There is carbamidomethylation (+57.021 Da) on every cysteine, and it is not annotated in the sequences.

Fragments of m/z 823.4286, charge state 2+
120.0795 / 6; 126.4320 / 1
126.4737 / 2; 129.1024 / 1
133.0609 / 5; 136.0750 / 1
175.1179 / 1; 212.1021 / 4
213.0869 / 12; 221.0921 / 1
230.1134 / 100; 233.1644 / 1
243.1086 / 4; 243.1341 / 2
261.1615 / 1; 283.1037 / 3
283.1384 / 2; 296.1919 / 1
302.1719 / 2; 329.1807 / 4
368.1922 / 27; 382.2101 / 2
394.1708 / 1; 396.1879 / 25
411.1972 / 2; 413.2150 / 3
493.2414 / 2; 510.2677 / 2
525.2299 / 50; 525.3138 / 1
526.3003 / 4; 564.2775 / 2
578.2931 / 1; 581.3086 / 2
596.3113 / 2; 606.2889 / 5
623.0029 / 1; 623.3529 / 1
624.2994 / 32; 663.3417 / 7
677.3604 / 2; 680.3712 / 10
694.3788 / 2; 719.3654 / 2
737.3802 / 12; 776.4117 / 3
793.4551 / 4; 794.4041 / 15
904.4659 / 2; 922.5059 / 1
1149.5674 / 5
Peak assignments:
133.0609	y1
230.1134	y2
329.1807	y3
283.1037	b4
396.1879	b5
525.2299	b6
624.2994	b7
737.3802	b8
794.4041	b9
212.1021	y2-18
213.0869	y2-17
382.2101	y4-18
606.2889	b7-18
719.3654	b8-18
368.1922	a5
243.1086	int QN
243.1341	int IE
283.1384	int NPA
411.1972	int QNPA
413.2150	int GIQN
Match: [-17.0265]-QGGGIEVIGIQNPAVPN (confident, 99%)
Mods: cyclisation to pyroglutamate on the N-terminus; Mass error: -2.7 ppm; Cleavages seen: 9 of 16; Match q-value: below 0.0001; Organism: Sordaria macrospora; Order not fixed by the main ion series: Q1-G4, I10-A14

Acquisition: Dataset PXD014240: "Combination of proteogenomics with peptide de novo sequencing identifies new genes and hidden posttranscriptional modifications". The sample originates from Sordaria macrospora. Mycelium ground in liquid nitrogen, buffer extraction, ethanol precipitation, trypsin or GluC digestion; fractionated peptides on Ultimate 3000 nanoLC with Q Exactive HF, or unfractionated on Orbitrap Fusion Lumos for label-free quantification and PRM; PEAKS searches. Sample conditions: strain: R19027 (wild type); genotype: wild type; genome: PRJNA391581; material: mycelium; time: 7 days; medium: BMM liquid medium; method: trypsin digestion, pH 8. The proteins had been digested by trypsin.